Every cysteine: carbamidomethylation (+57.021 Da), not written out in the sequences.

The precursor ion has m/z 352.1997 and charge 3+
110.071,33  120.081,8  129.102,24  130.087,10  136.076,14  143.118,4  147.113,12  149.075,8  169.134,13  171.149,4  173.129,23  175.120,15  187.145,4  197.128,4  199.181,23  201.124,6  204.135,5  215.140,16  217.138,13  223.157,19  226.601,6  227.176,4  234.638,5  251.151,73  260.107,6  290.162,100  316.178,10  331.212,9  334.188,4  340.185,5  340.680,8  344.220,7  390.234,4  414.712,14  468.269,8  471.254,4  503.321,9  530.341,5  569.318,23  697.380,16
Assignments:
175.120	y(1)+ +R
331.212	y(3)+ +GV
468.269	y(4)+ +H
234.638	y(4)++
569.318	y(5)+ +T
697.380	y(6)+ +Q
414.712	y(7)++ +M
471.254	y(8)++ +L
227.176	b(2)+ +LL
340.185	y(6)-H2O++
340.680	y(6)-NH3++
199.181	a(2)+
110.071	imm. H
Candidate peptides:
1. LLMQTHGVR (0.99)
Chemical formula: C45H79N15O12S
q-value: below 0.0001
Observed mass: 1053.577 Da
Stretches of unproven order: G7-V8

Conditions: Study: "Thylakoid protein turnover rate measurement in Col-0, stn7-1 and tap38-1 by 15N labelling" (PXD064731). Material from Arabidopsis thaliana was analysed. Sample conditions: strain: Col-0; genotype: wild type; treatment: 15N metabolic labelling. The proteins had been digested by trypsin. The measurements used Orbitrap Exploris 240 as the mass spectrometer and HCD for fragmentation.